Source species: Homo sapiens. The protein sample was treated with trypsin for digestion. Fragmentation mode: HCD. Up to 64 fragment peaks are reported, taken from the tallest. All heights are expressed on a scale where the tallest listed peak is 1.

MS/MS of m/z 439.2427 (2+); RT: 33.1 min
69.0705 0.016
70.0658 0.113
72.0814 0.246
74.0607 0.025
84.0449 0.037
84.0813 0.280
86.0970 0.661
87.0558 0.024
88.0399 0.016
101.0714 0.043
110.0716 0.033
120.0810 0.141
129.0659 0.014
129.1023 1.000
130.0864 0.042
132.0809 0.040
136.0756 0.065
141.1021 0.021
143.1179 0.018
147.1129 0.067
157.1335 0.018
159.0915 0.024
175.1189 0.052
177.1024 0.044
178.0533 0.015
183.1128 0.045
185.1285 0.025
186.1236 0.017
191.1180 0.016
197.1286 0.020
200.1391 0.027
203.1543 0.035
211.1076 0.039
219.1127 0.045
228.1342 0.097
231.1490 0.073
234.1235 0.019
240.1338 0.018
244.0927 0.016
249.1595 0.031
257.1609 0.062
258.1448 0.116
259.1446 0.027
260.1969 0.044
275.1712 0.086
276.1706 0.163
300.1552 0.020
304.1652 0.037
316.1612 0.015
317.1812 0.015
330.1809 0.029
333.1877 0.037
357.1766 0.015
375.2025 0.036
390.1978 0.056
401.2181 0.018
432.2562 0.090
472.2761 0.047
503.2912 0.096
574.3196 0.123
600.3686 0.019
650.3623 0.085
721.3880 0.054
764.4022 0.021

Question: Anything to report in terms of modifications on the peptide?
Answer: Yes, as follows: carbamidomethylation on the N-terminus.

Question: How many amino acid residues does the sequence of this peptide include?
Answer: 7 amino acid residues.

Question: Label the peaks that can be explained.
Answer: [(147.11, "y1"), (275.17, "y2"), (390.20, "y3"), (574.32, "y5"), (721.39, "y6"), (304.17, "b2"), (375.20, "b3"), (130.09, "y1-NH3"), (257.16, "y2-H2O"), (258.14, "y2-NH3"), (129.10, "a1"), (276.17, "a2"), (157.13, "internal-AL-CO"), (185.13, "internal-AL"), (191.12, "internal-FA-CO"), (219.11, "internal-FA"), (244.09, "internal-DQ"), (300.16, "internal-ALD"), (357.18, "internal-LDQ"), (72.08, "immonium V"), (84.04, "immonium Q-NH3"), (84.08, "immonium K-NH3"), (86.10, "immonium L/I"), (88.04, "immonium D"), (101.07, "immonium Q"), (120.08, "immonium F")]

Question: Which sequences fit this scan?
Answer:
#1 (cam)-VFALDQK (probable)

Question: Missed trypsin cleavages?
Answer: No.

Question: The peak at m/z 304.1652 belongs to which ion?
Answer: The ion at m/z 304.1652 is b2, corresponding to the first 2 residues (VF), charge 1+.